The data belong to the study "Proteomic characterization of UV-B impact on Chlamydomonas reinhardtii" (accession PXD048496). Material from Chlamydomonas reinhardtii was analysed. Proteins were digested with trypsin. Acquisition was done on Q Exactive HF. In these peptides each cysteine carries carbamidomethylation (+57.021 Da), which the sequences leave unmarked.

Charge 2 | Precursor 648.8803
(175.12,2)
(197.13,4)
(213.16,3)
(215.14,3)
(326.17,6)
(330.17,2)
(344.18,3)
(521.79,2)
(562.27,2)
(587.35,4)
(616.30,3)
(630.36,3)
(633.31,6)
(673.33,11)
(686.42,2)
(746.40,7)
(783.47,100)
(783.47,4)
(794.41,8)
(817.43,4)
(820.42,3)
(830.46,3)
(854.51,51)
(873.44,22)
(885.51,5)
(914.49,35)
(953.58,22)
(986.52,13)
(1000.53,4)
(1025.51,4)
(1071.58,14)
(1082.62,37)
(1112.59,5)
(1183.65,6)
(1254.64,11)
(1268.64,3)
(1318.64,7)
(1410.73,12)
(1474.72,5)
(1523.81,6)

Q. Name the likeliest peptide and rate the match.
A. LTEVAPVIEAVR
ID confidence: confident

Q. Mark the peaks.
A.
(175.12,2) y1
(197.13,4) b2-H2O
(213.16,3) none
(215.14,3) b2
(326.17,6) b3-H2O
(330.17,2) int. TEV
(344.18,3) b3
(521.79,2) none
(562.27,2) none
(587.35,4) y5
(616.30,3) none
(630.36,3) none
(633.31,6) none
(673.33,11) none
(686.42,2) y6
(746.40,7) none
(783.47,100) none
(783.47,4) y7
(794.41,8) none
(817.43,4) none
(820.42,3) none
(830.46,3) none
(854.51,51) y8
(873.44,22) none
(885.51,5) none
(914.49,35) none
(953.58,22) y9
(986.52,13) none
(1000.53,4) none
(1025.51,4) none
(1071.58,14) none
(1082.62,37) y10
(1112.59,5) none
(1183.65,6) none
(1254.64,11) none
(1268.64,3) none
(1318.64,7) none
(1410.73,12) none
(1474.72,5) none
(1523.81,6) none

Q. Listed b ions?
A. b2 and b3.

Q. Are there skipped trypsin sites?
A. No missed sites.